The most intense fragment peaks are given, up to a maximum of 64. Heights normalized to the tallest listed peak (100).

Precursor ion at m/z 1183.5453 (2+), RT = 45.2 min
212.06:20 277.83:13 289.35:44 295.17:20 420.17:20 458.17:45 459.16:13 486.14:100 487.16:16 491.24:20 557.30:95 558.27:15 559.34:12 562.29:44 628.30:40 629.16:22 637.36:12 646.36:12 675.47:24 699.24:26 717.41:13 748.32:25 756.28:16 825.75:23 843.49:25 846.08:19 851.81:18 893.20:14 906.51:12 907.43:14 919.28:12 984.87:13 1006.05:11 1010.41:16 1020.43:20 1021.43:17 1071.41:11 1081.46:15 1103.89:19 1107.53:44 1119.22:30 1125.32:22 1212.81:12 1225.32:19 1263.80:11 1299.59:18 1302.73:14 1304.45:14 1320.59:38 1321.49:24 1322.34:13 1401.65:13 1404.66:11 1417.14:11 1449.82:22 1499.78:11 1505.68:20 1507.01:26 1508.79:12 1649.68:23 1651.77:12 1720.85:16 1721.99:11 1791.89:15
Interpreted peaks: 289.35 = y3 +GGR, 420.17 = y4 +M, 491.24 = y5 +A, 562.29 = y6 +A, 675.47 = y7 +L, 906.51 = y10 +GSS, 1020.43 = y12 +GG, 1107.53 = y13 +S, 1320.59 = y16 +GGV, 1505.68 = y19 +GGA, 1649.68 = y21 +GS, 1720.85 = y22 +A, 1791.89 = y23 +A, 1119.22 = y28++, 646.36 = b7, 717.41 = b8 +A, 486.14 = b5-H2O, 557.30 = b6-H2O, 628.30 = b7-H2O, 699.24 = b8-H2O, 756.28 = b9-H2O, 843.49 = b10-H2O, 487.16 = b5-H2O iso1, 558.27 = b6-H2O iso1, 1321.49 = y16 iso1, 1721.99 = y22 iso1
Putative IDs:
1. EPGGYAAAGSGGAGGVSGGGSSLAAMGGR (0.99)
Formula: C95H152N32O37S
Precursor error: +1.8 ppm
Matched intensity: 55%
Bonds covered: 14 of 28
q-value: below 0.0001
Protein: Transcription factor GATA-6 (GATA6, Q92908)
Residues: 278-306
Protein's organism: Homo sapiens
Neutral mass: 2365.076 Da
Residues the ladder does not order: P2-A6, G9-S10, G11-A13, G14-V16, G20-S22, G27-R29

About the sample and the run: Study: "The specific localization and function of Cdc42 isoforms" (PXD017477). The sample was prepared from Homo sapiens. Cleavage enzyme: trypsin. Fragmentation: HCD; instrument: Orbitrap Fusion. Fragment m/z values are accurate only to about 0.5.